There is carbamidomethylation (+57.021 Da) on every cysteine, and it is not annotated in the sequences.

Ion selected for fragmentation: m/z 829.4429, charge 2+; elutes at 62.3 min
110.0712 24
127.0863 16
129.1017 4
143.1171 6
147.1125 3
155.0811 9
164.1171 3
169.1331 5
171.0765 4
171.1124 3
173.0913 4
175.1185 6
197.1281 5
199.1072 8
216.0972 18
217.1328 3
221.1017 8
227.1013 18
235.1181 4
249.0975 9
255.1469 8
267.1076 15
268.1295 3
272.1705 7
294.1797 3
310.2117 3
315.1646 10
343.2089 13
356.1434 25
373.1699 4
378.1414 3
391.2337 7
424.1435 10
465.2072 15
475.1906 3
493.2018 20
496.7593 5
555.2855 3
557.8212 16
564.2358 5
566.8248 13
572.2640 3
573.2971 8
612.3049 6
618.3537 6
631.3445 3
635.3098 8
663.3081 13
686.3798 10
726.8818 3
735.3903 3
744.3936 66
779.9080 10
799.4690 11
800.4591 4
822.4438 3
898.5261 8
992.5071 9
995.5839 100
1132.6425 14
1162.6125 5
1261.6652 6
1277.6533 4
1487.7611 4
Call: VAPEEHPVLLTEAPR (prob. 90%)
Modifications: none; Formula: C74H120N20O23; Mass error: -7.4 ppm; Intensity explained: 72%
Annotated peaks: {"110.07": "immonium H", "143.12": "a(2)", "169.13": "int. PV-CO", "171.11": "b(2)", "175.12": "y(1)", "197.13": "int. PV", "199.11": "int. PE-CO", "227.10": "int. PE", "235.12": "int. HP", "249.10": "int. EH-H2O", "255.15": "y(2)-NH3", "267.11": "int. EH", "272.17": "y(2)", "310.21": "int. PVL", "343.21": "y(3)", "356.14": "int. PEE", "391.23": "y(7)-H2O 2+", "493.20": "int. PEEH", "555.29": "y(5)-H2O", "557.82": "y(10)-H2O 2+", "566.82": "y(10) 2+", "573.30": "y(5)", "631.34": "y(11) 2+", "635.31": "a(6)", "663.31": "b(6)", "686.38": "y(6)", "735.39": "y(13)-H2O 2+", "744.39": "y(13) 2+", "779.91": "y(14) 2+", "799.47": "y(7)", "898.53": "y(8)", "995.58": "y(9)", "1132.64": "y(10)", "1487.76": "y(13)"}

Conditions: The specimen is from Saccharomycopsis capsularis. Sample conditions: strain: CBS5638; material: cells; time: 3 days (vegetative growth); medium: YPD agar. Enzymatic digestion was performed using trypsin. MS/MS on Q Exactive, fragmentation by HCD.